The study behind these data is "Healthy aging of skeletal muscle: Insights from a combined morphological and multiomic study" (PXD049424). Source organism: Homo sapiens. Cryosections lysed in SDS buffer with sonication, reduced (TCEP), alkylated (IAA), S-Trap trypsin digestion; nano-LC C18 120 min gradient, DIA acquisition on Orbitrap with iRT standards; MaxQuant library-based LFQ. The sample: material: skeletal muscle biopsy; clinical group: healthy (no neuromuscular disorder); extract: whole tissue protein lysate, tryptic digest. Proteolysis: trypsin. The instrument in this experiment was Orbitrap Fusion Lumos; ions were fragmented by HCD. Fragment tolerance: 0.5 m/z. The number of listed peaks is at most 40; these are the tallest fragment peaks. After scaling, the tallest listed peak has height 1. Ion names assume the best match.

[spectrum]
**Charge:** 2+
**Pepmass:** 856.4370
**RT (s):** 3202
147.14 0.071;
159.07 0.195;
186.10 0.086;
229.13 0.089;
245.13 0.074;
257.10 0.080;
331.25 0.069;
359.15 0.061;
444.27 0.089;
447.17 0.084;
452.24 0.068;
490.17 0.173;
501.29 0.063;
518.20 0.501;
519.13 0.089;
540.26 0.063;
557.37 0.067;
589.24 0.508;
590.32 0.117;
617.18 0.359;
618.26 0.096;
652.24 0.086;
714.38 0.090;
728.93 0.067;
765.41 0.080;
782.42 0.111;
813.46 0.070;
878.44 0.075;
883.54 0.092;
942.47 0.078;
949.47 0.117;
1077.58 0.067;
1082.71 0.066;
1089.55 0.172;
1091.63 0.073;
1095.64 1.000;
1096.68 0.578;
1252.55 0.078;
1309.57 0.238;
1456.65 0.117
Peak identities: y1 (147.14), y3 (331.25), y4 (444.27), y5 (557.37), y7 (782.42), y8 (883.54), y10 (1095.64), b2 (159.07), b4 (447.17), b5 (518.20), b6 (617.18), b7 (714.38), y7-NH3 (765.41), y10-H2O (1077.58), a5 (490.17), a6 (589.24), b5 M+1 (519.13), b6 M+1 (618.26), y10 M+1 (1096.68)
Proposed peptides: {"GTC[+47.9847]HAVPDTPQILLAK": 0.85, "none of these": 0.15}
Modified residues: trioxidation on C3 | Calculated mass: 1710.8611 Da | Explained intensity: 69% | Cleavages seen: 11 of 15 | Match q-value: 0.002 | Protein: Nebulin (NEB, P20929) | Location: 7327-7342 | Taxon: Homo sapiens | Observed mass: 1710.859 Da